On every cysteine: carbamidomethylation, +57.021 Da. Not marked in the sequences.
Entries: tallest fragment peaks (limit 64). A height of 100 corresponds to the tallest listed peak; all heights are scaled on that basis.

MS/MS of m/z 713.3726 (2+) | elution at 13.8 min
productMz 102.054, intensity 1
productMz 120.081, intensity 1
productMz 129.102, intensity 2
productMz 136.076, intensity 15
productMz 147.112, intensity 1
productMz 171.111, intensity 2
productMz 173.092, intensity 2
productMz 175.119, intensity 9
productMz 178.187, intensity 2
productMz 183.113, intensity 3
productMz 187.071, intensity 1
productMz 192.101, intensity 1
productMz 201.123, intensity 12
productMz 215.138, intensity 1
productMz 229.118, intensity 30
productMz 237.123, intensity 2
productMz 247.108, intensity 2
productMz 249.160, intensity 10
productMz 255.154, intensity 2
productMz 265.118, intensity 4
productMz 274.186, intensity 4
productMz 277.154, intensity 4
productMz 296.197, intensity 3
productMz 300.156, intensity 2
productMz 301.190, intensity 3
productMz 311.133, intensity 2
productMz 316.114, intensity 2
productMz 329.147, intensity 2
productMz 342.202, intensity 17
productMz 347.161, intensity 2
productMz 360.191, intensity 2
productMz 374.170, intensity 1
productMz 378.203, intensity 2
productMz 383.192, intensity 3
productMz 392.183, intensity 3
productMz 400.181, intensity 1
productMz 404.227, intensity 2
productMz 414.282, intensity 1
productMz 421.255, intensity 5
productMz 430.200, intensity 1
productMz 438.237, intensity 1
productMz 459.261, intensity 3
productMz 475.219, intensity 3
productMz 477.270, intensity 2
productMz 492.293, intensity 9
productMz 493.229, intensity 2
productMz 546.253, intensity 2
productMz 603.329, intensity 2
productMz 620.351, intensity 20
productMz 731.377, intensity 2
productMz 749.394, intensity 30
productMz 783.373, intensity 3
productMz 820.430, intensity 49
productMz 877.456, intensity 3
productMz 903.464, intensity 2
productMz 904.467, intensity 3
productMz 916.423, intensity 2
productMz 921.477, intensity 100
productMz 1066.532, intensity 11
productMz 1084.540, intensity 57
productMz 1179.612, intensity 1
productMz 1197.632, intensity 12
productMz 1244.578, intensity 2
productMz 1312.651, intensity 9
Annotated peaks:
175.119: y1 +R
274.186: y2 +V
421.255: y3 +F
492.293: y4 +A
620.351: y5 +Q
749.394: y6 +E
820.430: y7 +A
921.477: y8 +T
1084.540: y9 +Y
1197.632: y10 +L
1312.651: y11 +D
229.118: b2 +LD
342.202: b3 +L
404.227: y3-NH3
603.329: y5-NH3
731.377: y6-H2O
903.464: y8-H2O
1066.532: y9-H2O
1179.612: y10-H2O
201.123: a2
173.092: internal TA
237.123: internal YT-CO
247.108: internal YT-H2O
249.160: internal LY-CO
265.118: internal YT
277.154: internal LY
311.133: internal AEQ-H2O
329.147: internal AEQ
360.191: internal LYT-H2O
378.203: internal LYT
392.183: internal DLY
400.181: internal AEQA
493.229: internal DLYT
102.054: imm. E
120.081: imm. F
136.076: imm. Y
ID: LDLYTAEQAFVR
Confidence in the match: 99%
Lower-ranked matches: nothing close
Modified residues: none
Molecular formula: C65H100N16O20
Error: +0.5 ppm
Explained intensity: 89%
Bond coverage: 11 of 11
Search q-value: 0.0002
Neutral mass: 1424.731 Da

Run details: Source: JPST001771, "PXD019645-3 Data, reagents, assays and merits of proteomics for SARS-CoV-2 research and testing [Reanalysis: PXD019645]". Sample details: material: cells. Proteins were proteolysed with trypsin. MS used: Orbitrap Fusion Lumos.